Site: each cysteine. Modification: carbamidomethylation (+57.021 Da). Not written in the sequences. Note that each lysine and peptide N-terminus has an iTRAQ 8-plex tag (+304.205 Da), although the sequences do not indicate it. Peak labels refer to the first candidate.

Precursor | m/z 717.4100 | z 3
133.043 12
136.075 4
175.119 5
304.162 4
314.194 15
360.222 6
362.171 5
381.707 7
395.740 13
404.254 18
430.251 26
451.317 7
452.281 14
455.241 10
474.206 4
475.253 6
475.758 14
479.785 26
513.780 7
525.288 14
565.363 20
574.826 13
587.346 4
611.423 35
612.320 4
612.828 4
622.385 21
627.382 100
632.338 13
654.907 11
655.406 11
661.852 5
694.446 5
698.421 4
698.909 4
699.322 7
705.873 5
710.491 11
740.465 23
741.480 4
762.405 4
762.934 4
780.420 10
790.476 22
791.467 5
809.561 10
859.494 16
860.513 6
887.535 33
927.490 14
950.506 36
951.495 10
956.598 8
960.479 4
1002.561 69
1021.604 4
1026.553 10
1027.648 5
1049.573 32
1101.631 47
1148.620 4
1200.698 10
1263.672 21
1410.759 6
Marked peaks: y1 (175.119), y2 (304.162), y5 (627.382), y5²⁺ (314.194), y6 (740.465), y7 (887.535), y8 (1002.561), y9 (1101.631), y10 (1200.698), b1 (452.281), b2 (565.363), b3 (622.385), b5 (790.476), b6 (950.506), b7 (1049.573), b9 (1263.672), int. VDF (362.171), int. VDFL (475.253), imm(C(cam)) (133.043)
Sequence: FIGPACVVDFLPLLER, 90%
PTMs: only the fixed ones
Molecular formula: C94[13C]7H160N23[15N]O25S
Theoretical neutral mass: 2149.1912 Da
Cleavages seen: 12 of 15
Protein match: Uncharacterized protein (PTTT1_LOCUS29777, A0A8J9TPZ3)
Location: 74-89
Taxon: Phaeodactylum tricornutum
Precursor neutral mass: 2149.208 Da
Order not shown by the fragments: P4-A5, P12-L14

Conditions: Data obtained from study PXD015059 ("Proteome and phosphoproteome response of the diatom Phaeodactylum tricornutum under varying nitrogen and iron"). organism=Phaeodactylum tricornutum. Conditions of this sample: material: cells. Digestion of the proteins employed trypsin. Instrument used: LTQ Orbitrap Velos.